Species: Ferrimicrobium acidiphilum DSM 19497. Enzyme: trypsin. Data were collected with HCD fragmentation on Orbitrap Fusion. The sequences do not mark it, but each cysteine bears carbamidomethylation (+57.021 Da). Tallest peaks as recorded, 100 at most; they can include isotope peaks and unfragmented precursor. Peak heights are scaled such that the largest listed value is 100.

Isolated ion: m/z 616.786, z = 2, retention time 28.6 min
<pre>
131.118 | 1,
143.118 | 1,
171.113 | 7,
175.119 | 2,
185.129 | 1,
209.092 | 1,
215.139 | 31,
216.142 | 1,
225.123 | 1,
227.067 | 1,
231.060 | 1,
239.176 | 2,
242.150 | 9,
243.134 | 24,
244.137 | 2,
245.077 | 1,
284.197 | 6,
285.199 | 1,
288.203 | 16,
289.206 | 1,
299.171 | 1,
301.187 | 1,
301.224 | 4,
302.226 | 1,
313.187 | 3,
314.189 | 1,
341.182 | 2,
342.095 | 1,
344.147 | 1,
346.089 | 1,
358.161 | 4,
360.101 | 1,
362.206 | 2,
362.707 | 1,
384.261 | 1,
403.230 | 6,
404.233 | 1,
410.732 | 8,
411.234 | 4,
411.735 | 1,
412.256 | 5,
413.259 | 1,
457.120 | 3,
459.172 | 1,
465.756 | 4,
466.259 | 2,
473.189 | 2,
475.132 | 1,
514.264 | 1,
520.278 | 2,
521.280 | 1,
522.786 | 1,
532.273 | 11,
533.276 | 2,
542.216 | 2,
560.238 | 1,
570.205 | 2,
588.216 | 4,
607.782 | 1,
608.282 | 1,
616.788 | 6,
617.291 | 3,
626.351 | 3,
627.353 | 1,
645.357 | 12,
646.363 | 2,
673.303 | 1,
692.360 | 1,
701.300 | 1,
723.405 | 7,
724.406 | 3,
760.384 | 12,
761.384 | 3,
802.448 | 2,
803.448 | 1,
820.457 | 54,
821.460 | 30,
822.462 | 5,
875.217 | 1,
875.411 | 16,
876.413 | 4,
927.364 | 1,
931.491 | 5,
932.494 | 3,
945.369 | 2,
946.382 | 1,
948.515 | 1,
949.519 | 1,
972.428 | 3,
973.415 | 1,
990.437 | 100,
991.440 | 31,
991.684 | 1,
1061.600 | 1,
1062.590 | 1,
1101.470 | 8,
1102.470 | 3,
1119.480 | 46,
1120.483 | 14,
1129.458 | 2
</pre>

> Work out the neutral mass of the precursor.
Subtract 1.00728 from the m/z and multiply the result by 2: 1231.557 Da.

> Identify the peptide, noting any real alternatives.
IEDDDLEDLR (confident, 99%)

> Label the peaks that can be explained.
m/z 175.119: y1
m/z 215.139: a2
m/z 216.142: a2 isotope
m/z 225.123: b2-H2O
m/z 227.067: internal ED-H2O
m/z 231.060: internal DD
m/z 243.134: b2
m/z 244.137: b2 isotope
m/z 245.077: internal ED
m/z 288.203: y2
m/z 289.206: y2 isotope
m/z 342.095: internal EDD-H2O
m/z 344.147: internal DDL
m/z 346.089: internal DDD
m/z 358.161: b3
m/z 360.101: internal EDD
m/z 403.230: y3
m/z 404.233: y3 isotope
m/z 459.172: internal DDDL
m/z 473.189: b4
m/z 475.132: internal EDDD
m/z 514.264: y4-H2O
m/z 532.273: y4
m/z 533.276: y4 isotope
m/z 560.238: y9++
m/z 570.205: b5-H2O
m/z 588.216: b5
m/z 607.782: prec-H2O++
m/z 608.282: prec-H2O++ isotope
m/z 616.788: prec++
m/z 617.291: prec++ isotope
m/z 645.357: y5
m/z 646.363: y5 isotope
m/z 673.303: a6
m/z 701.300: b6
m/z 760.384: y6
m/z 761.384: y6 isotope
m/z 875.411: y7
m/z 876.413: y7 isotope
m/z 927.364: b8-H2O
m/z 945.369: b8
m/z 972.428: y8-H2O
m/z 973.415: y8-NH3
m/z 990.437: y8
m/z 991.440: y8 isotope
m/z 1101.470: y9-H2O
m/z 1102.470: y9-H2O isotope
m/z 1119.480: y9
m/z 1120.483: y9 isotope
Likely also present: VALQPPPLDGPK, charge 2, m/z 616.36; its peaks: b2 171.113, b3 284.197, y3 301.187, b4 412.256, y6 626.351, y7 723.405, y8 820.457, y9 948.515, y10 1061.600